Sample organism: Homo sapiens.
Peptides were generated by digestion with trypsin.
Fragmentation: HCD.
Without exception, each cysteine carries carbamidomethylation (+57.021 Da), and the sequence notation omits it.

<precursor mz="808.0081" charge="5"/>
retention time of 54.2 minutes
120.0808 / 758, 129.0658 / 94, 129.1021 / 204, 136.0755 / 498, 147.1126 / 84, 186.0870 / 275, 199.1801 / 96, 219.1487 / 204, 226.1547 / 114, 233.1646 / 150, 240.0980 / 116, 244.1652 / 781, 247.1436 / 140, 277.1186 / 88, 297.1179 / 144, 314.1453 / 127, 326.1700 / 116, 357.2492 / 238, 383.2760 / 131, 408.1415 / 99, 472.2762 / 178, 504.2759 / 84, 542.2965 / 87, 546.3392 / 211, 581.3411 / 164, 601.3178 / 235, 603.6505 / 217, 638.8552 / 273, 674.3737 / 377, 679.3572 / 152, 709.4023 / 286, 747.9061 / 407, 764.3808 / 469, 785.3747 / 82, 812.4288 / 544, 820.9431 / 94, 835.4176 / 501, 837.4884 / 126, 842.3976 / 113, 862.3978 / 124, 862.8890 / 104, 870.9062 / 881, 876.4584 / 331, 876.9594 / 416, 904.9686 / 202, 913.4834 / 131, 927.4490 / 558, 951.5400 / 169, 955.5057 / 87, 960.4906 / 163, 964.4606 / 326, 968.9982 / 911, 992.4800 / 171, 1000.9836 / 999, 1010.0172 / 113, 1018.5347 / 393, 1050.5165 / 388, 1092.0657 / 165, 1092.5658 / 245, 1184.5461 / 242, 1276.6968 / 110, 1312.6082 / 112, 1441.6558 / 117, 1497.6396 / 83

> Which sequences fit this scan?
RLLYYKNPLDAFEQGQVFLGNKEQGYEAYEDLPK (confidence 0.99)

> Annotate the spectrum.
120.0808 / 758 [immonium F], 129.0658 / 94 [?], 129.1021 / 204 [y1-H2O+], 136.0755 / 498 [immonium Y], 147.1126 / 84 [y1+], 186.0870 / 275 [internal QG], 199.1801 / 96 [?], 219.1487 / 204 [internal VF-CO], 226.1547 / 114 [y2-H2O+], 233.1646 / 150 [?], 240.0980 / 116 [?], 244.1652 / 781 [y2+], 247.1436 / 140 [internal VF], 277.1186 / 88 [internal FE], 297.1179 / 144 [?], 314.1453 / 127 [internal QGQ], 326.1700 / 116 [internal PLD], 357.2492 / 238 [y3+], 383.2760 / 131 [b3+], 408.1415 / 99 [internal YED], 472.2762 / 178 [y4+], 504.2759 / 84 [?], 542.2965 / 87 [?], 546.3392 / 211 [b4+], 581.3411 / 164 [b9++], 601.3178 / 235 [y5+], 603.6505 / 217 [b15+++], 638.8552 / 273 [b10++], 674.3737 / 377 [b11++], 679.3572 / 152 [b17+++], 709.4023 / 286 [b5+], 747.9061 / 407 [b12++], 764.3808 / 469 [y6+], 785.3747 / 82 [y13++], 812.4288 / 544 [b13++], 820.9431 / 94 [?], 835.4176 / 501 [y7+], 837.4884 / 126 [?], 842.3976 / 113 [y14++], 862.3978 / 124 [y15-NH3++], 862.8890 / 104 [?], 870.9062 / 881 [y15++], 876.4584 / 331 [b14++], 876.9594 / 416 [b14++ isotope], 904.9686 / 202 [b15++], 913.4834 / 131 [?], 927.4490 / 558 [y16++], 951.5400 / 169 [b7+], 955.5057 / 87 [?], 960.4906 / 163 [b16-NH3++], 964.4606 / 326 [y8+], 968.9982 / 911 [b16++], 992.4800 / 171 [?], 1000.9836 / 999 [y17++], 1010.0172 / 113 [b17-NH3++], 1018.5347 / 393 [b17++], 1050.5165 / 388 [y18++], 1092.0657 / 165 [b18++], 1092.5658 / 245 [b18++ isotope], 1184.5461 / 242 [y10+], 1276.6968 / 110 [b10+], 1312.6082 / 112 [y11+], 1441.6558 / 117 [y12+], 1497.6396 / 83 [?]